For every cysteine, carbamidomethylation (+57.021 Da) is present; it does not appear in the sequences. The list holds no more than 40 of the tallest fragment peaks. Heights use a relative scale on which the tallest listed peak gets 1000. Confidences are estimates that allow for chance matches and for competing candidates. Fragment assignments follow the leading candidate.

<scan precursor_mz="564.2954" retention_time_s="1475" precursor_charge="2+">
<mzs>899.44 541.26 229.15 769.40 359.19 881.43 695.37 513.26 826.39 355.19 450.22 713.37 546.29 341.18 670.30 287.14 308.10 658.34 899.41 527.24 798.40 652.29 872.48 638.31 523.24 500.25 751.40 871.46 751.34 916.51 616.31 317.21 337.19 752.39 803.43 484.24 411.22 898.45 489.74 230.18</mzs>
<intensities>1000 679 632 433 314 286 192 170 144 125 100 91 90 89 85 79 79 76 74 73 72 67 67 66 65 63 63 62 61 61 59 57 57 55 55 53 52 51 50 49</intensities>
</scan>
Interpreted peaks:
ion	m/z
y2 +PL	229.15
y8	769.40
y9 +E	898.45
b3 +TKE	359.19
b5 +PG	513.26
b7 +SL	713.37
b9 +GE	899.44
b9^2	450.22
y8-18	751.40
b3-18	341.18
b7-18	695.37
b8-18	752.39
b9-18	881.43
b10-18^2	489.74
int KEP	355.19
int PGSLGE	541.26
Peptide call: TKEPGSLGEPL
Match confidence: high, 99%
PTMs: none | Formula: C49H82N12O18 | Calculated mass: 1126.5870 Da | Share of listed intensity explained: 72% | Bond coverage: 5 of 10 | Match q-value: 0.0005 | Neutral mass: 1126.576 Da | Residues the ladder does not order: T1-K2, P4-G5, S6-L7, G8-E9, P10-L11

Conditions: Proteolytic enzyme: trypsin.